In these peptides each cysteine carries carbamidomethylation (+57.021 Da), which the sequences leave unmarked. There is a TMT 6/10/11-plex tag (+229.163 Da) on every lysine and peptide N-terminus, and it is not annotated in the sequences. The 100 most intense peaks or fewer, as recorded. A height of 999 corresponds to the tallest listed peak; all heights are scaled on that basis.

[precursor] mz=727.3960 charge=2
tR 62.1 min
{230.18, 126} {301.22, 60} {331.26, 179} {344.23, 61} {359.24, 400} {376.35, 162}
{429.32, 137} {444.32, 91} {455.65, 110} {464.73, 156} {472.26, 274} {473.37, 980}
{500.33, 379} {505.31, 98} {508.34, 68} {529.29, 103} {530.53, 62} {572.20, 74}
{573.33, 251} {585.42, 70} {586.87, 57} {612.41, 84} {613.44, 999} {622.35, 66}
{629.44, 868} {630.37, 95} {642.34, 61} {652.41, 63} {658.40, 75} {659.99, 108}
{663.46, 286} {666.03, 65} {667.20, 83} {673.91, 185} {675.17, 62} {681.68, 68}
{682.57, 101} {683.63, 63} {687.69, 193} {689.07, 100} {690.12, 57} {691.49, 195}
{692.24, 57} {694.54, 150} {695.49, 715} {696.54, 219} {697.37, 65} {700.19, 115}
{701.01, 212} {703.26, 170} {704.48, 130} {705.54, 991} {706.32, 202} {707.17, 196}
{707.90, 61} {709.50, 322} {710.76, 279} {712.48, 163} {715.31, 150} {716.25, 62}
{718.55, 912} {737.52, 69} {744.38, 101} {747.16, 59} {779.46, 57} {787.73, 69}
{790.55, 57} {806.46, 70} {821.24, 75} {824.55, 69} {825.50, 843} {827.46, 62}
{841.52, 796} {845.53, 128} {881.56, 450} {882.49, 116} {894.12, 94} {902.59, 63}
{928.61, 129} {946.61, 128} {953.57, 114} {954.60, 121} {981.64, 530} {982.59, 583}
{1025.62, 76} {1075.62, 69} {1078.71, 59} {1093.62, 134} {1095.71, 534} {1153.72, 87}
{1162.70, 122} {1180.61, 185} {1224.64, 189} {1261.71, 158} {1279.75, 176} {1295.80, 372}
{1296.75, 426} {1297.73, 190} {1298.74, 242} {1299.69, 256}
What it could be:
#1 ELTGGGTTFSVR, probability 99%
Calculated monoisotopic mass: 1452.7775 Da
Matched intensity: 28%
Backbone bonds with an ion: 11 of 11
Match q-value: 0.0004
Protein: Bromodomain-containing protein 1 (BRD1, O95696)
Species: Homo sapiens
Precursor neutral mass: 1452.777 Da
Order not fixed by the main ion series: none
Labelled peaks: y(4) = 508.34 | y(8) = 824.55 | y(9) = 881.56 | y(10) = 982.59 | y(11) = 1095.71 | b(1) = 359.24 | b(2) = 472.26 | b(3) = 573.33 | b(5) = 687.69 | b(6) = 744.38 | b(7) = 845.53 | b(8) = 946.61 | b(9) = 1093.62 | b(10) = 1180.61 | b(11) = 1279.75 | y(3)-NH3 = 344.23 | y(8)-H2O = 806.46 | y(11)-NH3 = 1078.71 | b(4)-H2O = 612.41 | b(7)-H2O = 827.46 | b(8)-H2O = 928.61 | b(9)-H2O = 1075.62 | b(10)-H2O = 1162.70 | b(11)-H2O = 1261.71 | a(1) = 331.26 | a(2) = 444.32 | precursor-H2O(2+) = 718.55 | y(9)+i = 882.49

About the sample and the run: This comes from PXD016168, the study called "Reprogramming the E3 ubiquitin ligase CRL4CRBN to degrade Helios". This one is from Homo sapiens. Sample conditions: run type: fraction series; strain: Jurkat; material: cells; health: T-cell acute lymphoblastic leukemia cell line; time: 4 hours; tmt channels: vehicle (DMSO) x3, ALV1 1 µM, ALV2 1 µM; fraction: 10. Proteins were digested with trypsin. The instrument was Orbitrap Fusion Lumos, and the fragmentation method was CID. Fragments were measured at unit resolution, so match them within 0.5 m/z.